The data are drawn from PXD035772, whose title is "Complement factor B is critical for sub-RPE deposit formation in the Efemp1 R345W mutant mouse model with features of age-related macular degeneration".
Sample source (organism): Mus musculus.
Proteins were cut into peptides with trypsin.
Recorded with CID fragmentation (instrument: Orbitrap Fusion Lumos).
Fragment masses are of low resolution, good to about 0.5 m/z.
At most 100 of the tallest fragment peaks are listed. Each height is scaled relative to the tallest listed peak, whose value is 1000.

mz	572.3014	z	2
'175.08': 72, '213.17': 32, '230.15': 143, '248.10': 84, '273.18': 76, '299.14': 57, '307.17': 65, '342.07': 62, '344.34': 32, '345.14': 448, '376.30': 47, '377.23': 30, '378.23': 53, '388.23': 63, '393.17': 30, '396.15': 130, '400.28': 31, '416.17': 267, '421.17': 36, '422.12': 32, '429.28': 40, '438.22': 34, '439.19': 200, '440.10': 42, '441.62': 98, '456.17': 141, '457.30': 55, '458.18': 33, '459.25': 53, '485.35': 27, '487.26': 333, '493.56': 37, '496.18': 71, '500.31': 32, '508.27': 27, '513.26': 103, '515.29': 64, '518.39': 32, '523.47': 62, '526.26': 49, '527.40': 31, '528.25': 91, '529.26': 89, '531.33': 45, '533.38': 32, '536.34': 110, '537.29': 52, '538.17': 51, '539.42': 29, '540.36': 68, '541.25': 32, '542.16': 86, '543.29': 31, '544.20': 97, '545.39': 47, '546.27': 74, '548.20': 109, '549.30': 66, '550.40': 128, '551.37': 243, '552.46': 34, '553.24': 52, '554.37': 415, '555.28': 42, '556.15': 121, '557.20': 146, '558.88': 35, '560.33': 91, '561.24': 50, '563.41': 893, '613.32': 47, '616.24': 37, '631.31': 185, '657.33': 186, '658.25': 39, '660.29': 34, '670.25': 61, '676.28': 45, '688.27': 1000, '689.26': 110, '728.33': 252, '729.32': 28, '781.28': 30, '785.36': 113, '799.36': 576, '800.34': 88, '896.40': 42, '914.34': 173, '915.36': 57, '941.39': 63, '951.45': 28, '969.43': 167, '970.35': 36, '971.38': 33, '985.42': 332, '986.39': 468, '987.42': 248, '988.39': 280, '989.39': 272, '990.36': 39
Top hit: (tmt)-DAASGGPPSR
Confidence: very strong, 99%
Calculated mass: 1142.5883 Da | Share of listed intensity explained: 50% | Backbone bonds with an ion: 7 of 9 | Source protein: Phosphatidylinositol polyphosphate 5-phosphatase type IV (Inpp5e, Q9JII1) | Organism: Mus musculus | Residues whose order the peaks leave open: S4-G5, P8-S9
Fragment annotation:
ion	m/z
b6	688.27
parent-H2O²⁺	563.41
y9	799.36
b1	345.14
b3	487.26
b2	416.17
y8	728.33
y4-NH3	439.19
y7	657.33
b5	631.31
b9	969.43
y4	456.17
b4-H2O	556.15
b7	785.36
b6+i	689.26
y5	513.26
y9+i	800.34
a4	546.27
y1	175.08
y5-NH3	496.18
a2	388.23
b6-H2O	670.25
y4+i	457.30
a3	459.25
y6-NH3	553.24
b5-H2O	613.32
y4-NH3+i	440.10
y7+i	658.25
b9+i	970.35
y4-H2O	438.22
b9-H2O	951.45
y8+i	729.32